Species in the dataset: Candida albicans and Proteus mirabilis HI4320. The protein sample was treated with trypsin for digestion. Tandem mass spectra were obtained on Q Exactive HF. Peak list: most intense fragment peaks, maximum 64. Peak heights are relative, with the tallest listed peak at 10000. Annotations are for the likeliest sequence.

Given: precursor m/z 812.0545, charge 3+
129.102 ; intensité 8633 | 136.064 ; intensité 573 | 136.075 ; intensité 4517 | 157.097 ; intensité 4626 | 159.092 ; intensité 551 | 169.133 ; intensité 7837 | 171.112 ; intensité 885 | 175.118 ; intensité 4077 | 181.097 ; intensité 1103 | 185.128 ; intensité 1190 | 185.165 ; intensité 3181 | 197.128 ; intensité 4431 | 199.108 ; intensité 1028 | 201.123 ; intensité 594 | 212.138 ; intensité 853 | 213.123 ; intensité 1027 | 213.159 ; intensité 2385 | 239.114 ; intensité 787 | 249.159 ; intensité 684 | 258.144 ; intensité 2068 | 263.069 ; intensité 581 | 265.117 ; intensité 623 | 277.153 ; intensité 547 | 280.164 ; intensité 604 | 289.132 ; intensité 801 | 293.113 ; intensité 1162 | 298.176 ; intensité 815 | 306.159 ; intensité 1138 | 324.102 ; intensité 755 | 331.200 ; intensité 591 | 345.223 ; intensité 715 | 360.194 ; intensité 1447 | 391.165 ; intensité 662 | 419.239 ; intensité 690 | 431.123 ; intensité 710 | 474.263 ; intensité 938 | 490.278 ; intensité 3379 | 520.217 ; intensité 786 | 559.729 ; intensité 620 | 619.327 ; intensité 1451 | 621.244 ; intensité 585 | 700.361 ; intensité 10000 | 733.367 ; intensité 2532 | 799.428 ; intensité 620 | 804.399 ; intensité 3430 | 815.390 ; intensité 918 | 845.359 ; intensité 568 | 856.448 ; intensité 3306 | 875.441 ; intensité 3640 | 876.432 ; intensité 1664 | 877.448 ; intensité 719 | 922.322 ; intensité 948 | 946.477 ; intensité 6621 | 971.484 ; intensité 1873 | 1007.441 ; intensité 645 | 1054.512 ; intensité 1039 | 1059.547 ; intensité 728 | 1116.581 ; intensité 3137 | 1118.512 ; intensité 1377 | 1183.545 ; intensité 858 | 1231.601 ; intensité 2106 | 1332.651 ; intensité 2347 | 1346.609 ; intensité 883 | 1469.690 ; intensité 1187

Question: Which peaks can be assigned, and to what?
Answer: 175.118 [y1]; 306.159 [y2]; 419.239 [y3]; 490.278 [y4]; 619.327 [y5]; 733.367 [y6]; 804.399 [y7]; 875.441 [y8]; 946.477 [y9]; 1059.547 [y10]; 1116.581 [y11]; 1231.601 [y12]; 1332.651 [y13]; 157.097 [b2]; 258.144 [b3]; 289.132 [y2-NH3]; 129.102 [a2]; 169.133 [int(PV-CO)]; 171.112 [int(GI)]; 181.097 [int(TP-H2O)]; 185.128 [int(IA)]; 197.128 [int(PV)]; 199.108 [int(TP)]; 201.123 [int(VT)]; 239.114 [int(TH)]; 280.164 [int(VTP-H2O)]; 298.176 [int(VTP)]; 324.102 [int(YC(cam))]; 360.194 [int(PVY)]; 520.217 [int(PVYC(cam))]; 136.075 [imm Y]

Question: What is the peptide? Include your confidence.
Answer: GVTPVYC(cam)STHTDGIAAANEAIMR (prob. 99%)
Probable second peptide in the scan: VLYEM(ox)DGVPEEVAR (2+), giving 213.159 [b2]; 345.223 [y3]; 474.263 [y4]; 700.361 [y6]; 799.428 [y7]; 856.448 [y8]; 1118.512 [y10]